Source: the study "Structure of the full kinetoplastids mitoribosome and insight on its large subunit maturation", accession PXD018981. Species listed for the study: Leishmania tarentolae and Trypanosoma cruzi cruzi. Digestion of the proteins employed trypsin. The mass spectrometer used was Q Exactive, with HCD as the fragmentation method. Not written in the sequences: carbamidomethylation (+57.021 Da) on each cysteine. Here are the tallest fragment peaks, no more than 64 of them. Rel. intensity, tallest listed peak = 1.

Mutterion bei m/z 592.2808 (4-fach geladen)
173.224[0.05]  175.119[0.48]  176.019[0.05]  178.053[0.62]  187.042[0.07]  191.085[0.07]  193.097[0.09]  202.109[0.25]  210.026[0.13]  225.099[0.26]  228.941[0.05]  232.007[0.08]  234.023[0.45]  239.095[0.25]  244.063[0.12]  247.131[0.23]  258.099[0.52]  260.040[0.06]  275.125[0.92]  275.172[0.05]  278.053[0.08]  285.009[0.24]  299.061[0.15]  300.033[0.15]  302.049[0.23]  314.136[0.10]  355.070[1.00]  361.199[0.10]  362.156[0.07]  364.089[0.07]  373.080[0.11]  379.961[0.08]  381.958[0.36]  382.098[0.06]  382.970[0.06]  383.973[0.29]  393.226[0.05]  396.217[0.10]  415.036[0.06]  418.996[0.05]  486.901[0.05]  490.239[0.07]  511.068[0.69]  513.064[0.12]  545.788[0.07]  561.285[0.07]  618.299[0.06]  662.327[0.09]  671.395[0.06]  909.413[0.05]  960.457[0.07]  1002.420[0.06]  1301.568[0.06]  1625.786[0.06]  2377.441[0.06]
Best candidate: HHSPDRDSSQEIADRQNAFR 0.90
Formula: C96H148N36O35
Theoretical neutral mass: 2365.0908 Da
Share of listed intensity explained: 22%
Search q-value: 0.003
From protein: Uncharacterized protein (LtaPh_1601400, A0A640KCE2)
Location: 139-158
Organism: Leishmania tarentolae
Stretches of unproven order: P4-E11, I12-D14, R15-N17, A18-F19
Fragment assignments: y1 +R at 175.119, y3 +AF at 393.226, y6^2 +RQN at 396.217, y9^2 +IAD at 545.788, b2 +HH at 275.125, b3 +S at 362.156, y4-NH3 at 490.239, y5-NH3 at 618.299, y8-NH3 at 960.457, a2 at 247.131